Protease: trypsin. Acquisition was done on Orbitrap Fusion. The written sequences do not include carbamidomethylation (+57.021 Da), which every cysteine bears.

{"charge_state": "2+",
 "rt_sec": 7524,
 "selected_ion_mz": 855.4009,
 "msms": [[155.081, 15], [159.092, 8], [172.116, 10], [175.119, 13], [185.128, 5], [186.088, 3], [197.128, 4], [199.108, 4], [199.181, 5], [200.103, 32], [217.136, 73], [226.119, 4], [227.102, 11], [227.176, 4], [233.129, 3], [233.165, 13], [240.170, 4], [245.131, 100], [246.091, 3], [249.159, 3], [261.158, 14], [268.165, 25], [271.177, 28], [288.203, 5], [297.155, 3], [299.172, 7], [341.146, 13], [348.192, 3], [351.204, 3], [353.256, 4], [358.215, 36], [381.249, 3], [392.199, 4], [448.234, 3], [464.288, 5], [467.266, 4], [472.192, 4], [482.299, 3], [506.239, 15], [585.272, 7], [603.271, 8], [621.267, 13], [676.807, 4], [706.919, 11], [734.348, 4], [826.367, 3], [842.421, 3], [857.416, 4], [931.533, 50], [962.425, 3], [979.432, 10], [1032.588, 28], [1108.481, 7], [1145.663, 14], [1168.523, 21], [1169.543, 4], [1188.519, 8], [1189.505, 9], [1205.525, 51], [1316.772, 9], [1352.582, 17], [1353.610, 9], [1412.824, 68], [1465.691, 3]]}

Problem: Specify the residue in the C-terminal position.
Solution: Lysine, symbol K.

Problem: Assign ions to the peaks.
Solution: 245.13 (b(2)) | 217.14 (a(2)) | 1205.53 (y(10)) | 358.22 (b(3)) | 1352.58 (y(11)) | 506.24 (y(4)) | 261.16 (y(2)) | 341.15 (internal PEN) | 621.27 (y(5)) | 227.10 (internal PE) | 979.43 (y(8)) | 1188.52 (y(10)-NH3) | 603.27 (y(10)²⁺) | 585.27 (internal PENML) | 1108.48 (y(9)) | 199.18 (internal LI-CO) | 199.11 (internal PE-CO) | 676.81 (y(11)²⁺) | 734.35 (y(6)) | 392.20 (y(3)) | 227.18 (internal LI) | 962.43 (y(8)-NH3) | 1465.69 (y(12)) | 246.09 (internal NM)

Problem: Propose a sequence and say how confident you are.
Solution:
1) MLIFPENMLDNMNK | 90%
Likely interfering peptide: AAGVPGLLTPFQVATLR (2+), giving 175.12 (y(1)) | 200.10 (b(3)) | 288.20 (y(2)) | 299.17 (b(4)) | 931.53 (y(8)) | 1032.59 (y(9)) | 1145.66 (y(10)) | 1412.82 (y(13))